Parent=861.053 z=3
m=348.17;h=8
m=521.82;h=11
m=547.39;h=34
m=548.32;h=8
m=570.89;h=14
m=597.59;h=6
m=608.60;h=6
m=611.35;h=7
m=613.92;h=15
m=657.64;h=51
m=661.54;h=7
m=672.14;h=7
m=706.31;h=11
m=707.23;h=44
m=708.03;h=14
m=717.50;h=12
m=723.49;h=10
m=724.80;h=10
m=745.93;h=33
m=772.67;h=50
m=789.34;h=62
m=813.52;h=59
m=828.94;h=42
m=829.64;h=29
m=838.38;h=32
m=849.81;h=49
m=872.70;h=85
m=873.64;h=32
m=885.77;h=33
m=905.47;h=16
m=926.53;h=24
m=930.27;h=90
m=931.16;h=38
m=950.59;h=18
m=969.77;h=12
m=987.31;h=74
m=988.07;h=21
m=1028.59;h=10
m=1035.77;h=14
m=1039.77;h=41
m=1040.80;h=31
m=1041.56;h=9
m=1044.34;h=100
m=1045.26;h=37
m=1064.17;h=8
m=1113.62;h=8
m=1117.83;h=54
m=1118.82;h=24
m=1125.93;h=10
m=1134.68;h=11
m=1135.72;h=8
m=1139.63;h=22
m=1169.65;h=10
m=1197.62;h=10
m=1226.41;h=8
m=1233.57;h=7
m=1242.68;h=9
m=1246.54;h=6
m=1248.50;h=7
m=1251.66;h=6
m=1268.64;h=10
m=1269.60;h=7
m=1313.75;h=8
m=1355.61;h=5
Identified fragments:
- y5, 547.39
- y7, 717.50
- y9, 905.47
- y10 2+, 521.82
- y11, 1139.63
- y12, 1226.41
- y12 2+, 613.92
- y13, 1313.75
- y13 2+, 657.64
- y14 2+, 707.23
- y17 2+, 872.70
- y18 2+, 930.27
- y19 2+, 987.31
- y20 2+, 1044.34
- y21 2+, 1117.83
- y22 3+, 789.34
- b3, 348.17
- b6, 723.49
- b7, 838.38
- b10, 1169.65
- b11, 1268.64
- b12, 1355.61
- b6-NH3, 706.31
- b11-NH3, 1251.66
- y5 M+1, 548.32
- b11 M+1, 1269.60
Likeliest peptide: TDMFNNDPSFVSSPHSTGIPGSMR
Confidence in the match: 0.99
Modified residues: none
Elemental formula: C109H165N31O38S2
Measured neutral mass: 2580.137 Da

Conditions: The origin of the sample is Arabidopsis thaliana. Digest: trypsin. These spectra were measured on LTQ Orbitrap Velos. Fragment tolerance: 0.5 m/z.